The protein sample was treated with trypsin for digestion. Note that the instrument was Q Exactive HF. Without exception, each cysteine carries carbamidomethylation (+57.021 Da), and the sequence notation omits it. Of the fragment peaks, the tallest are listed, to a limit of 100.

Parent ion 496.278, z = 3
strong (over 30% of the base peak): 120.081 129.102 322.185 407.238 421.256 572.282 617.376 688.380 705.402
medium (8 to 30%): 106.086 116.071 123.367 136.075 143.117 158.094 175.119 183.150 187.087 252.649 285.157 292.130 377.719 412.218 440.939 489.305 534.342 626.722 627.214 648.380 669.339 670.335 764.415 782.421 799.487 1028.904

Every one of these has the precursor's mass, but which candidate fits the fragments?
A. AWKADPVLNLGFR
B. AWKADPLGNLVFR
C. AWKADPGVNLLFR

B, peptide AWKADPLGNLVFR. The number of matched b and y ions is 4 for A, 9 for B and 4 for C.

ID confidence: 99%
Peaks accounted for:
imm F 120.08
y1-NH3 158.09
y1 175.12
internal LGN 285.16
y2 322.19
internal KADP 412.22
y3 421.26
y4 534.34
b5 572.28
y5 648.38
b6 669.34
y6-NH3 688.38
y6 705.40
b7-H2O 764.42
b7 782.42